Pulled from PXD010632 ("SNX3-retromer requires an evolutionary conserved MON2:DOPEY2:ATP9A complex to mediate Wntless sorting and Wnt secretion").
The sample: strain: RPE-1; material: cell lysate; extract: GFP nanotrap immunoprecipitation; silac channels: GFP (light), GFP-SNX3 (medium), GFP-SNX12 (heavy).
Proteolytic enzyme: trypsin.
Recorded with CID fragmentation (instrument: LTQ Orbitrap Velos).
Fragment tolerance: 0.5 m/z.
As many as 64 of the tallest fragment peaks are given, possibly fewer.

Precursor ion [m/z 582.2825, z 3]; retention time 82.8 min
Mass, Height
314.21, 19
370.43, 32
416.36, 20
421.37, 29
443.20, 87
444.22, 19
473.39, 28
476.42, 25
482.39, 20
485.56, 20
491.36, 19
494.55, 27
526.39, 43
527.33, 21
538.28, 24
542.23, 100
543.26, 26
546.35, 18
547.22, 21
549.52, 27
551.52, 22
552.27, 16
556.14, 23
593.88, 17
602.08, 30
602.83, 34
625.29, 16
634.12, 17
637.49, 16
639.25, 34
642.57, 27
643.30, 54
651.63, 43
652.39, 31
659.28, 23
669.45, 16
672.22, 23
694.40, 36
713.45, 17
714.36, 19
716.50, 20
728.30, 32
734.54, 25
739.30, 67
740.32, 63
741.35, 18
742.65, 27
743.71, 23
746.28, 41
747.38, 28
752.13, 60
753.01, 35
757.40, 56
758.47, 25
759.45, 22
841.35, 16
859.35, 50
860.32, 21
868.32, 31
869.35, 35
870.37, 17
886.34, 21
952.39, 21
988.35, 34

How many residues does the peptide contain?
Length: 14 residues.

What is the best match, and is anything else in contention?
ER[+10.0083]DFTSLENTVEER[+10.0083]
Reliability: 0.99

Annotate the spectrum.
y2 314.21, y3 443.20, y3 isotope 444.22, y4 542.23, y4 isotope 543.26, y5-H2O 625.29, y5 643.30, b11(2+) 651.63, b5 659.28, b12(2+) or y12-H2O(2+) 716.50, b6-H2O 728.30, b6 746.28, y6 757.40, y6 isotope 758.47, b7-H2O 841.35, b7 859.35, b7 isotope 860.32, y7 886.34, b8 988.35